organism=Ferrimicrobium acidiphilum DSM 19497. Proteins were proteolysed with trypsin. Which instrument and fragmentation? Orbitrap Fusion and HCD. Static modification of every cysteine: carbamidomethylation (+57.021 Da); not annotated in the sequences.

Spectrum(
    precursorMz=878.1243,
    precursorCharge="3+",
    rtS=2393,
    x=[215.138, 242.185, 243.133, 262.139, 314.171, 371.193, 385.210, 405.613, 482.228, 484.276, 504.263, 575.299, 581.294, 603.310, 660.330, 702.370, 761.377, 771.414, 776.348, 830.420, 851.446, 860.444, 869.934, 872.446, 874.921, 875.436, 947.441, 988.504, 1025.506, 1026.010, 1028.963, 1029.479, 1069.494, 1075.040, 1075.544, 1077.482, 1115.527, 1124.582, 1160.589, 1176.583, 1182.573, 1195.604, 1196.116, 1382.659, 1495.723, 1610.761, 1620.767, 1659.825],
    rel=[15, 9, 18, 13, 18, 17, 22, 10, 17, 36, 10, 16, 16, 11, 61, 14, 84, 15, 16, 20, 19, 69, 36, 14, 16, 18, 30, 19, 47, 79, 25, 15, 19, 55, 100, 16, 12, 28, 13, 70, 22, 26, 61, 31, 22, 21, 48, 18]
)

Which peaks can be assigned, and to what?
[(603.310, "y5"), (660.330, "y6"), (761.377, "y7"), (860.444, "y8"), (1620.767, "y14"), (874.921, "y15²⁺"), (1025.506, "y18²⁺"), (1075.040, "y19²⁺"), (1124.582, "y20²⁺"), (1195.604, "y22²⁺"), (243.133, "b2"), (314.171, "b3"), (385.210, "b4"), (484.276, "b5"), (771.414, "b8"), (1659.825, "b15"), (830.420, "b15²⁺"), (988.504, "y17-NH3²⁺"), (215.138, "a2"), (872.446, "prec-NH3³⁺"), (242.185, "int LK"), (371.193, "int EAAV"), (1026.010, "y18²⁺ iso1"), (1075.544, "y19²⁺ iso1"), (1196.116, "y22²⁺ iso1")]

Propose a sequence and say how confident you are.
IEAAVVGMLKPEYEEIVTGEAEVR - 99%

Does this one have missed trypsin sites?
Missed sites: 0.

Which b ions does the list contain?
b2, b3, b4, b5, b8 and b15.

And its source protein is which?
Translation initiation factor IF-2 (infB, A0A0D8FYI4), residues 809 to 832.